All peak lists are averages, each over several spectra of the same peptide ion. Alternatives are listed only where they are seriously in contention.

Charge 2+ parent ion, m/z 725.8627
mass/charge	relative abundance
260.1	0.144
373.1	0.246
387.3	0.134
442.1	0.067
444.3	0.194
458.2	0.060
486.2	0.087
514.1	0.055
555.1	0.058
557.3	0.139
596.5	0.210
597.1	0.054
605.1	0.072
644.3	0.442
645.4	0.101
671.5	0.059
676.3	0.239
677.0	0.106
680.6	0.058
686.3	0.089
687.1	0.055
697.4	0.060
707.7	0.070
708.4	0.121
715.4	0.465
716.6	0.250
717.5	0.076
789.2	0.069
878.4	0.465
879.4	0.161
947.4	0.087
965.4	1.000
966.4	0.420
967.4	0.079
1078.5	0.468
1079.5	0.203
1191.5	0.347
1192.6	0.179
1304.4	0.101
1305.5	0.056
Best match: VC(+57.02)LLSYASLC(+57.02)HK
Conf.: very high
Modifications: carbamidomethylation on C2 and carbamidomethylation on C10
Monoisotopic mass: 1449.7108 Da
Intensity explained: 83%
Bonds covered: 9 of 11
Source protein: Vitellogenin-1 (VTG1, P87498)
Organism: Gallus gallus
Residues whose order the peaks leave open: C10-K12
Peak labels:
y8 965.4
y9 1078.5
y7 878.4
y6 715.4
y5 644.3
y8 isotope 966.4
y10 1191.5
y6 isotope 716.6
b3 373.1
y11++ 676.3
y10++ 596.5
y9 isotope 1079.5
y3 444.3
y10 isotope 1192.6
y7 isotope 879.4
b2 260.1
y4 557.3
a6 708.4
y5 isotope 645.4
b4 486.2
y8-H2O 947.4
y6-H2O 697.4
a4 458.2

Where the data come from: Taxon: Gallus gallus. Precursor fragmentation: CID. The fragment scans are low resolution (about ±0.5 m/z).